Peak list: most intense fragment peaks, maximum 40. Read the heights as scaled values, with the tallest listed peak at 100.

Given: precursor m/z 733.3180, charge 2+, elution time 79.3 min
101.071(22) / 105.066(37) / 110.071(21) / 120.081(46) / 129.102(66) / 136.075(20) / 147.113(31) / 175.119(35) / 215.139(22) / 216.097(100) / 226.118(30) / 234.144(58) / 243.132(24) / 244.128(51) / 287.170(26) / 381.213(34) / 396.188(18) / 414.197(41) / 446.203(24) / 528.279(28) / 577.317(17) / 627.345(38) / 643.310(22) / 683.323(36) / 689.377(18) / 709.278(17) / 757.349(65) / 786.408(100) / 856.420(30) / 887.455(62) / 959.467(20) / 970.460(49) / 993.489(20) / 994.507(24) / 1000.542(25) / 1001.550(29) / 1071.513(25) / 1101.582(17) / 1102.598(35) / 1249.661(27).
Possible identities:
  KDC[+47.9847]TNVNDFFSK: high, 90%
Modifications: trioxidation on C3; Elemental formula: C61H92N16O24S; Calculated monoisotopic mass: 1464.6191 Da; Matched intensity: 39%; Backbone bonds with an ion: 10 of 11; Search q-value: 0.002; Taxon: Mus musculus; Measured neutral mass: 1464.621 Da
Peaks accounted for:
  147.113 y1+
  234.144 y2+
  381.213 y3+
  528.279 y4+
  643.310 y5+
  757.349 y6+
  856.420 y7+
  970.460 y8+
  1071.513 y9+
  244.128 b2+
  709.278 b6+
  129.102 y1-H2O+
  226.118 b2-H2O+
  120.081 imm. F

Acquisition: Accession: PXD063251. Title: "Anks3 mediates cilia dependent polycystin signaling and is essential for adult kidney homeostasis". The sample is from Mus musculus. Conditions of this sample: strain: Pkd1 flox/flox; Pax8rtTA; TetOCre; material: primary kidney cell culture; extract: anti-Anks3 immunoprecipitate, 75 kDa gel band. The proteins underwent trypsin digestion. The mass spectrometer was Q Exactive Plus.